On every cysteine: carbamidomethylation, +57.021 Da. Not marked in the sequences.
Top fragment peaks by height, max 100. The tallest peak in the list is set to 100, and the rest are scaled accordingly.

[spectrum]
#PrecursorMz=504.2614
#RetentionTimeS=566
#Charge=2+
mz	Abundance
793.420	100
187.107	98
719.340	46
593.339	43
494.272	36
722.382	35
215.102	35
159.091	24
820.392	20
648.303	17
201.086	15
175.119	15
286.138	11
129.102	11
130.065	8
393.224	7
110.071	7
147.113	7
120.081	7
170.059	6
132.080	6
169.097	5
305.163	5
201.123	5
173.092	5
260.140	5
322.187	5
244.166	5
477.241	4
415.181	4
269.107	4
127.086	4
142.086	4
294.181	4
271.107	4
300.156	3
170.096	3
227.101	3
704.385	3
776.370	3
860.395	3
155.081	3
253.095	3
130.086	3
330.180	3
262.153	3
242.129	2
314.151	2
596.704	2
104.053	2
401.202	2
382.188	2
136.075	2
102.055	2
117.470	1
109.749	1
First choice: DVAEVTAFR [99%]
Mods: none; Precursor error: -0.1 ppm; Intensity explained: 66%; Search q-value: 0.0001; Neutral mass: 1006.508 Da; Stretches of unproven order: D1-V2
Ion assignments: 793.420 y7 | 187.107 a2 | 593.339 y5 | 494.272 y4 | 722.382 y6 | 215.102 b2 | 201.086 int AE | 175.119 y1 | 286.138 b3 | 393.224 y3 | 120.081 Imm-F | 305.163 y2-NH3 | 201.123 int VT | 173.092 int TA | 322.187 y2 | 477.241 y4-NH3 | 415.181 b4 | 300.156 int VAE | 155.081 int TA-H2O | 401.202 int AEVT | 102.055 Imm-E

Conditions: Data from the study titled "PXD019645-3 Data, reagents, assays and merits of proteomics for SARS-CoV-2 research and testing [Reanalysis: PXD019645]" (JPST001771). Experimental condition: material: cells. Proteolytic enzyme: trypsin. Measurements were performed with Orbitrap Fusion Lumos as the instrument.